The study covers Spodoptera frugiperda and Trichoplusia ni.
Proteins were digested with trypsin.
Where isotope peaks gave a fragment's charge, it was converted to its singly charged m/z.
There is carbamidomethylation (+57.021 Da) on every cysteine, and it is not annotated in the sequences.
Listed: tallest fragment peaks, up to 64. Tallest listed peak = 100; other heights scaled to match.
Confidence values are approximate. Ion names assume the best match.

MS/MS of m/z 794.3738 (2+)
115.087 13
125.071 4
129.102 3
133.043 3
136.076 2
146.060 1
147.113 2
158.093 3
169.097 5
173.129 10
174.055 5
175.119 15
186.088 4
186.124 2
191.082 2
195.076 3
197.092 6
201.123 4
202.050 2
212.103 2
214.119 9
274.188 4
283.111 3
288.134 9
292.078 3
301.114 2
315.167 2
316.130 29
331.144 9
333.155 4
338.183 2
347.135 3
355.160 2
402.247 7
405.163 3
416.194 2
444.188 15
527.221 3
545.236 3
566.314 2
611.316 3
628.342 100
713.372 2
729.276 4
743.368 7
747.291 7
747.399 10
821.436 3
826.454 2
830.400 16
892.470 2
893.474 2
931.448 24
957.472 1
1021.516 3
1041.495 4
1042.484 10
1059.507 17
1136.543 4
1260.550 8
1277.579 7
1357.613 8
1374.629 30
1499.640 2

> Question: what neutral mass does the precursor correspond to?
Multiplying (m/z − 1.00728) by 2 gives a neutral mass of 1586.733 Da.

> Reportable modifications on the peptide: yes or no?
Yes, the peptide is modified: dioxidation on W4.

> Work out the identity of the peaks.
y1 +R 175.119, y2 +V 274.188, y3 +Q 402.247, y5 +PE 628.342, y6 +D 743.368, y7 +S 830.400, y8 +T 931.448, y9 +Q 1059.507, y10 +W[Dioxidation] 1277.579, y11 +P 1374.629, b2 +VN 214.119, y1-17 158.093, y5-17 611.316, y9-18 1041.495, y9-17 1042.484, y10-17 1260.550, y11-17 1357.613, b2-17 197.092, a2 186.124, internal NP 212.103, internal PW[Dioxidation]-28 288.134, internal PW[Dioxidation] 316.130, internal W[Dioxidation]Q 347.135, internal PEQ 355.160, internal PW[Dioxidation]Q 444.188, internal PW[Dioxidation]QT 545.236, internal PW[Dioxidation]QTSD 747.291

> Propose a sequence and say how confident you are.
VNPW[Dioxidation]QTSDPEQVR
Chance of being right: 0.90

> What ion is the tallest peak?
The signal at m/z 628.342 corresponds to y5, namely the last 5 residues (PEQVR), charge 1+.

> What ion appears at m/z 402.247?
mz=402.247; ion=y3; description=the last 3 residues (QVR), charge 1+

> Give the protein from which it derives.
La-related protein 1 isoform X1 (LOC118281112, A0A9R0E1W7, Spodoptera frugiperda), residues 114 to 126.